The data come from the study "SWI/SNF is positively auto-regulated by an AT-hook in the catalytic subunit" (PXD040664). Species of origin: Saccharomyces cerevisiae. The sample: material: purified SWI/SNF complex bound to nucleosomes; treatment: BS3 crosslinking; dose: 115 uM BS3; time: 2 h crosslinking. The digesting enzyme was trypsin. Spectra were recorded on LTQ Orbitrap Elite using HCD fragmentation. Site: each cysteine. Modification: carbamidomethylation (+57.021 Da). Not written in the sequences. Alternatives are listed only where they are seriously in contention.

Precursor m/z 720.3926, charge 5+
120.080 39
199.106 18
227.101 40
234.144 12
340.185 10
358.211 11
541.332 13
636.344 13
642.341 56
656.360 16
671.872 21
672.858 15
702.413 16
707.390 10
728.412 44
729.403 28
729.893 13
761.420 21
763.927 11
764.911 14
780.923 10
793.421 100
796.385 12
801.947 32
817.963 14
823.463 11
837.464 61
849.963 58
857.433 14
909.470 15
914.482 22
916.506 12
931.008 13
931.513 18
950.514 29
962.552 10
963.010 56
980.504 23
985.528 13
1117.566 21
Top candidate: IGEKIDSNKPIFLFAPELGAINLHALSM(ox)SLQSK
Confidence: firm
Other possibilities: n/a
Modified residues: oxidation on M28
Calculated monoisotopic mass: 3596.9276 Da
Explained intensity: 86%
Organism: Saccharomyces cerevisiae
Precursor neutral mass: 3596.927 Da
Order not fixed by the main ion series: I1-I5, S7-N8, P10-F12, A20-L23, S27-Q31, S32-K33
Fragment annotation:
- F immonium, 120.080
- int(PE-CO), 199.106
- int(PE), 227.101
- y2, 234.144
- int(PEL), 340.185
- int(PIF), 358.211
- b5, 541.332
- y18 3+, 642.341
- b6, 656.360
- b12 2+, 671.872
- b13 2+, 728.412
- y15-CH4SO 2+, 761.420
- y14 2+, 764.911
- y15 2+, 793.421
- y7, 796.385
- b14 2+, 801.947
- y16-CH4SO 2+, 817.963
- b15 2+, 837.464
- y16 2+, 849.963
- b8, 857.433
- y8, 909.470
- y17 2+, 914.482
- y9-CH4SO, 916.506
- y18-CH4SO 2+, 931.008
- y18-CH4SO 2+ iso1, 931.513
- b17 2+, 950.514
- y18 2+, 963.010
- y9, 980.504
- b9, 985.528
- y10, 1117.566